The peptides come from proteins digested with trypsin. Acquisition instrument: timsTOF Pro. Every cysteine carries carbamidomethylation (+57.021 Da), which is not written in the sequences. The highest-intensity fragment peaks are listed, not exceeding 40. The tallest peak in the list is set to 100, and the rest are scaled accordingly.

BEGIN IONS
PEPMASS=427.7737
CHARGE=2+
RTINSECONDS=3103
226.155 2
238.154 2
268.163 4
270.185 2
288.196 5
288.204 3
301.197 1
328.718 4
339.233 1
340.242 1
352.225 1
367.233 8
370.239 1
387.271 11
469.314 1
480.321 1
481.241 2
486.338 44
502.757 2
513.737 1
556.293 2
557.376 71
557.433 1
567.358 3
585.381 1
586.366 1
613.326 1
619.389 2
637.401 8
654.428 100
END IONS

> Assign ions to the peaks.
- a3, 270.185
- y2, 288.204
- int PAVV, 367.233
- y3-NH3, 370.239
- y3, 387.271
- y4-NH3, 469.314
- int PAVVL, 480.321
- y4, 486.338
- y5, 557.376
- b6, 567.358
- y6-NH3, 637.401
- y6, 654.428

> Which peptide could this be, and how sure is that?
  SIPAVVLR | 90%

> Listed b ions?
b6.

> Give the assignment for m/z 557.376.
The signal at m/z 557.376 is annotated y5: the last 5 residues (AVVLR), charge 1+.

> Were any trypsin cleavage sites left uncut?
No.